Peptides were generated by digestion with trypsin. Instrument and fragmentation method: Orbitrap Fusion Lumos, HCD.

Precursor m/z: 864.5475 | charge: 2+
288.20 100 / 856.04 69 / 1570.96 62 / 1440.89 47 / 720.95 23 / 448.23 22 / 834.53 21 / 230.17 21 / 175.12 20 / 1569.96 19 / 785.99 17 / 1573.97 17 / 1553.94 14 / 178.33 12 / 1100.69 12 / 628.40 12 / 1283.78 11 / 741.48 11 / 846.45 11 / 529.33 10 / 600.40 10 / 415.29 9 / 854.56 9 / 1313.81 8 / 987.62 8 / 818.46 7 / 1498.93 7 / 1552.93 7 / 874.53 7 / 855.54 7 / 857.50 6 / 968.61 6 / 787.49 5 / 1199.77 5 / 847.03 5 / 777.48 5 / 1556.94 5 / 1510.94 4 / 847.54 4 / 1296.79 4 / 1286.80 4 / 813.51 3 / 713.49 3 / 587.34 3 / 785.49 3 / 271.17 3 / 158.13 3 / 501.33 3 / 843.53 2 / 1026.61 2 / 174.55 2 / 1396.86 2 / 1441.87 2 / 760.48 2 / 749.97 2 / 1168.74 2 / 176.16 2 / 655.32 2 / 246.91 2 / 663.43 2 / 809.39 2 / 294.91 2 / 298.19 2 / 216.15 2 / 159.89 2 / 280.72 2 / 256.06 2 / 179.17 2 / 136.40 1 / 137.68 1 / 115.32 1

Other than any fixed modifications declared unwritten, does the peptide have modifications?
Yes, this peptide carries a TMT 6/10/11-plex tag on K2 and a TMT 6/10/11-plex tag on K8.

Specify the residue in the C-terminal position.
Arginine (R).

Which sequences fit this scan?
  GK[TMT6plex]NVLINK[TMT6plex]DIR - 99%

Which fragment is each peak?
| m/z | ion |
|---|---|
| 175.12 | y1 |
| 288.20 | y2 |
| 760.48 | y4 |
| 874.53 | y5 |
| 987.62 | y6 |
| 1100.69 | y7 |
| 1199.77 | y8 |
| 1313.81 | y9 |
| 415.29 | b2 |
| 529.33 | b3 |
| 628.40 | b4 |
| 741.48 | b5 |
| 854.56 | b6 |
| 968.61 | b7 |
| 663.43 | b8 2+ |
| 1440.89 | b9 |
| 720.95 | b9 2+ |
| 777.48 | b10 2+ |
| 271.17 | y2-NH3 |
| 857.50 | y5-NH3 |
| 1296.79 | y9-NH3 |
| 501.33 | a3 |
| 600.40 | a4 |
| 713.49 | a5 |
| 855.54 | precursor-H2O 2+ |
| 856.04 | precursor-NH3 2+ |
| 587.34 | internal NK[TMT6plex]D |
| 230.17 | whole tag |